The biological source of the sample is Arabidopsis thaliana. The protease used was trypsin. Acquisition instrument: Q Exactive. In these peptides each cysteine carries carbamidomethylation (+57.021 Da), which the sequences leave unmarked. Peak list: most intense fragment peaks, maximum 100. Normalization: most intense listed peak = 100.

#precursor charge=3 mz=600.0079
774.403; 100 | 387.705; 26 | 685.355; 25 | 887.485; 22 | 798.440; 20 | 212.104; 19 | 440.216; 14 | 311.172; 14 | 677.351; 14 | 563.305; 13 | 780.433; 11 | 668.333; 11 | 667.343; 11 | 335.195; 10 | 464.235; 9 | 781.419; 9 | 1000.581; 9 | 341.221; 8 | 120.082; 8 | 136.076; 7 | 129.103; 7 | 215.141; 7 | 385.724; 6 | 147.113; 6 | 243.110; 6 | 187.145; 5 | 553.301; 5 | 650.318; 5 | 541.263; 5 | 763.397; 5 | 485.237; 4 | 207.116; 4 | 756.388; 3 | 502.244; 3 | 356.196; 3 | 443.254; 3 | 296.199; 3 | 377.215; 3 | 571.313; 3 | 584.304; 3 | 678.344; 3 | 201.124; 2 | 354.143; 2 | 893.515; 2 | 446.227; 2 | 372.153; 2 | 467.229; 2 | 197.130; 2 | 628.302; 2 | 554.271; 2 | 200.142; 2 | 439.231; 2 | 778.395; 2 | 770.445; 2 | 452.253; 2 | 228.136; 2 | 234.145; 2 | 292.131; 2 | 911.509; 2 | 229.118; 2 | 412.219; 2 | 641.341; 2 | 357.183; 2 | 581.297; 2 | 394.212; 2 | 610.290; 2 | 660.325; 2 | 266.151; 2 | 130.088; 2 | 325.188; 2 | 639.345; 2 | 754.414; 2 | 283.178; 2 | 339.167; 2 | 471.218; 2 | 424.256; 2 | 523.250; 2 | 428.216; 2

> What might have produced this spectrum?
  LTVEQNIIIPNVETSK: very strong

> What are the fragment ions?
- y7, 774.403
- y7++, 387.705
- b6, 685.355
- y8, 887.485
- b7, 798.440
- PN internal, 212.104
- PNVE internal, 440.216
- PNV internal, 311.172
- y6, 677.351
- y5, 563.305
- b7-H2O, 780.433
- b6-NH3, 668.333
- b6-H2O, 667.343
- y3, 335.195
- y4, 464.235
- b7-NH3, 781.419
- y9, 1000.581
- NII internal, 341.221
- y1-H2O, 129.103
- b2, 215.141
- y1, 147.113
- QN internal, 243.110
- a2, 187.145
- b5-H2O, 553.301
- PNVET internal, 541.263
- EQNI internal, 485.237
- y7-H2O, 756.388
- QNI internal, 356.196
- b4, 443.254
- b3-H2O, 296.199
- b5, 571.313
- TV internal, 201.124
- EQN-H2O internal, 354.143
- b8-H2O, 893.515
- y4-H2O, 446.227
- EQN internal, 372.153
- b2-H2O, 197.130
- NI-CO internal, 200.142
- a7, 770.445
- NI internal, 228.136
- y2, 234.145
- b8, 911.509
- VE internal, 229.118
- y6-NH3, 660.325
- y1-NH3, 130.088
- IPN internal, 325.188
- IPNV internal, 424.256

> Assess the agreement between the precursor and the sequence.
The m/z should be 600.0034 in theory, so the error is +7.5 ppm.

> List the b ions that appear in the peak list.
b2, b4, b5, b6, b7 and b8.